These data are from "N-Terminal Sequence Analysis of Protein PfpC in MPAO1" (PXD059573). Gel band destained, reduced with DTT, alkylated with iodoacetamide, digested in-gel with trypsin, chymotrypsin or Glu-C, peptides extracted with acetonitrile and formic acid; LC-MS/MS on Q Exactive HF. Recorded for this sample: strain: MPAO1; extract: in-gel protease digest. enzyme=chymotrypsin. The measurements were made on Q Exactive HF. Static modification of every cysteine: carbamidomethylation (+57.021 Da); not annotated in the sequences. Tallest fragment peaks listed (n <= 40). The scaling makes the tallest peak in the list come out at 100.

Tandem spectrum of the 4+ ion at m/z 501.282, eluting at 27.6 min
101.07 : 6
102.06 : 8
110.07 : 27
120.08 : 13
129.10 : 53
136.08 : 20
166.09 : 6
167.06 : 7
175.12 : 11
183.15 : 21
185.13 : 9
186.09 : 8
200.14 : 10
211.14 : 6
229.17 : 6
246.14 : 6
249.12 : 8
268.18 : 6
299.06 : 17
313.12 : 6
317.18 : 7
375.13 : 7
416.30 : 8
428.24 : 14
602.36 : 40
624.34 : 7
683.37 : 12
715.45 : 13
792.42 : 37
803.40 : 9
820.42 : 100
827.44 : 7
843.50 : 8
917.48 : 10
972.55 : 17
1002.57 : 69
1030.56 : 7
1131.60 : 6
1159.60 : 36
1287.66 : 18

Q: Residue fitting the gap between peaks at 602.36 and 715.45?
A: A residue mass of 113.08, that of leucine or isoleucine (L/I), matches the observed gap of 113.09.

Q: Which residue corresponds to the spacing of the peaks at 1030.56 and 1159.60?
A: A difference of 129.04 is observed; it matches glutamate (E), residue mass 129.04.

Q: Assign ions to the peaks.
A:
m/z 101.07: imm(Q)
m/z 102.06: imm(E)
m/z 110.07: imm(H)
m/z 175.12: y1+
m/z 183.15: int. PI-CO
m/z 186.09: int. NA
m/z 200.14: y3-NH3++
m/z 211.14: int. PI
m/z 416.30: y3+
m/z 602.36: y5+
m/z 683.37: b6+
m/z 715.45: y6+
m/z 803.40: b7-NH3+
m/z 843.50: y7+
m/z 917.48: b8+
m/z 972.55: y8+
m/z 1002.57: a9+
m/z 1030.56: b9+
m/z 1159.60: b10+
m/z 1287.66: b11+

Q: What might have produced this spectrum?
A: RRNNAAHPIEQIGEKLR
Probability correct: 99%

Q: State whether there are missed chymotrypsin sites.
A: The sequence shows 1: after L16.